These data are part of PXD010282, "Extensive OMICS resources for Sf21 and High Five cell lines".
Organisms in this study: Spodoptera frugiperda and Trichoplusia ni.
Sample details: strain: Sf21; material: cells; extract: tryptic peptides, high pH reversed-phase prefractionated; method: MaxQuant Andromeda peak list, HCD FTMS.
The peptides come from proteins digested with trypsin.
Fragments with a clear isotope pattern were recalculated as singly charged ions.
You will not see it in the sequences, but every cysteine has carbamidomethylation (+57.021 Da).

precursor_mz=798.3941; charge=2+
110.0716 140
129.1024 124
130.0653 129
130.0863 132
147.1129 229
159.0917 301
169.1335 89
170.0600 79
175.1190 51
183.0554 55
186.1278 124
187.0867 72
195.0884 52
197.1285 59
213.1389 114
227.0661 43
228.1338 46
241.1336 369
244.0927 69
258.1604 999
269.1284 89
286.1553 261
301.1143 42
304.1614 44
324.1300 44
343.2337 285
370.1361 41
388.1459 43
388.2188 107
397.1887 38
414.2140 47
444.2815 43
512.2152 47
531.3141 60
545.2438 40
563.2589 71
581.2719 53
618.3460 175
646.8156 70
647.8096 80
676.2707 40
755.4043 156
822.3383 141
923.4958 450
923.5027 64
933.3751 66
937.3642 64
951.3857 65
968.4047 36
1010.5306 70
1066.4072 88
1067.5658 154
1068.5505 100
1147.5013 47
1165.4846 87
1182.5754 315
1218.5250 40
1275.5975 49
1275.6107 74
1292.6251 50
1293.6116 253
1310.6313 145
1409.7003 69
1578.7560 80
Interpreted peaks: y1 +K at 147.11 | y3 +PV at 343.23 | y4 +T at 444.28 | y5 +S at 531.31 | y6 +S at 618.35 | y7 +H at 755.40 | y9 +PA at 923.50 | y10 +S at 1010.53 | y12 +DG at 1182.58 | y13 +Q at 1310.63 | y14 +V at 1409.70 | b2 +WV at 286.16 | b3 +Q at 414.21 | y1-H2O at 129.10 | y1-NH3 at 130.09 | y13-H2O at 1292.63 | y13-NH3 at 1293.61 | y13-H2O++ at 646.82 | b3-NH3 at 397.19 | b4-NH3 at 512.22 | a2 at 258.16 | PV-CO internal at 169.13 | PV internal at 197.13 | VQ internal at 228.13 | QD internal at 244.09 | QDG internal at 301.11 | QDGS internal at 388.15 | PAHSST internal at 581.27 | imm. H at 110.07 | imm. W at 159.09
Putative IDs:
- WVQDGSPAHSSTPVK: 99%
Mods: none
Elemental formula: C70H106N20O23
Theoretical neutral mass: 1594.7740 Da
Error: -0.2 ppm
Intensity explained: 63%
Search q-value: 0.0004
Precursor neutral mass: 1594.774 Da